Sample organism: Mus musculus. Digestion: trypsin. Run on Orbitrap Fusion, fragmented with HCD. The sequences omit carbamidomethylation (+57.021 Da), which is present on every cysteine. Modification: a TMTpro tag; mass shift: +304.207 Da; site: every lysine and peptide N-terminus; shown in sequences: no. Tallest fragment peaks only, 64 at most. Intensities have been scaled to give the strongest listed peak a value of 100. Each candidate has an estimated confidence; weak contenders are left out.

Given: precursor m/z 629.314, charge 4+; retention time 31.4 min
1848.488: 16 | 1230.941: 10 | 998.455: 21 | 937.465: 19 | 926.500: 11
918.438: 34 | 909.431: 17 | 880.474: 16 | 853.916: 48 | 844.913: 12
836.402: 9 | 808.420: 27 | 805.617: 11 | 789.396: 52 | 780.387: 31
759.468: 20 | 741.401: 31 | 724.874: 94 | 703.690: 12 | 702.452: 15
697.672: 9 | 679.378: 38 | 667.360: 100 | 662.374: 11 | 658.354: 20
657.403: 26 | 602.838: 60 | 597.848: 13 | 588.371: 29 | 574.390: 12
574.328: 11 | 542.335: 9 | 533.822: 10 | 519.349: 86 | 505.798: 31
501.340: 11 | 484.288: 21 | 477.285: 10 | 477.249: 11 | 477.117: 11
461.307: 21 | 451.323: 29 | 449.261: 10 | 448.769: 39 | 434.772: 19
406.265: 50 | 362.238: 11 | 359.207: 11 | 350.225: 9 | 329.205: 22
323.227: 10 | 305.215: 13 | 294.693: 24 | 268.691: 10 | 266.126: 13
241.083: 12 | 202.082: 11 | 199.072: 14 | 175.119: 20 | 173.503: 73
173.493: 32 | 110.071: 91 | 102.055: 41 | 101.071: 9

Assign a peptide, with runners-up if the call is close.
TLCEEEDEGHIRPQQAAAR
Chance of being right: 99%
Close rivals: none found

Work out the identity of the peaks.
imm Q at 101.071, imm E at 102.055, imm H at 110.071, y1 at 175.119, whole tag at 305.215, b1 at 406.265, b2-H2O at 501.340, y9 2+ at 505.798, b2 at 519.349, y10 2+ at 574.328, y11 2+ at 602.838, y12-H2O 2+ at 658.354, y12 2+ at 667.360, b3 at 679.378, y13 2+ at 724.874, y7 at 741.401, y14-H2O 2+ at 780.387, y14 2+ at 789.396, b4 at 808.420, y15-H2O 2+ at 844.913, y15 2+ at 853.916, y8-NH3 at 880.474, y16-H2O 2+ at 909.431, y16 2+ at 918.438, b5 at 937.465, y17 2+ at 998.455